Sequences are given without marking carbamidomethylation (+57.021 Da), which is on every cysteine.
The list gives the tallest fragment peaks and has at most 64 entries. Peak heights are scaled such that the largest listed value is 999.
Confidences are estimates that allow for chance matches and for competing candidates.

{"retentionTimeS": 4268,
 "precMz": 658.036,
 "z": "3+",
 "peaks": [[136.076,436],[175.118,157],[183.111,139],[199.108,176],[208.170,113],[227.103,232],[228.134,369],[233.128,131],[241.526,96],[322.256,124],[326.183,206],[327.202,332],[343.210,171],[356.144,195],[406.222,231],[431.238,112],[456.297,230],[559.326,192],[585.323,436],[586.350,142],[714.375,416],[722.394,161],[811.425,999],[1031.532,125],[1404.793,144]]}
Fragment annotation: 175.118 -> y1+ +R | 343.210 -> y3+ +PA | 456.297 -> y4+ +L | 714.375 -> y6+ +EE | 811.425 -> y7+ +P | 406.222 -> y7++ | 1031.532 -> y9+ +GY | 228.134 -> b2+ +LN | 327.202 -> b3+ +V | 326.183 -> y3-NH3+ | 199.108 -> int(PE-CO) | 227.103 -> int(PE) | 356.144 -> int(PEE) | 136.076 -> Y immonium
Best hit: LNVIKPYIGYPEELPAR
Est. probability: 99%
Other possibilities: none found
Matched intensity: 70%
Cleavages seen: 8 of 16
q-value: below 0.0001
Protein match: Endopeptidase O (pepO, A0A0H2ZQ35)
Taxon: Streptococcus pneumoniae

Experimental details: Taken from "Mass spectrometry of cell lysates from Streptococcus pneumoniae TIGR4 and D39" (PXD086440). Organisms in this study: Streptococcus pneumoniae TIGR4 and Streptococcus pneumoniae D39. The sample: strain: D39; genotype: wild type; material: cell lysate; extract: size-exclusion fractions 4-5, >10 kDa, SDS-PAGE band. Proteolytic enzyme: trypsin. Note that the instrument was Q Exactive HF.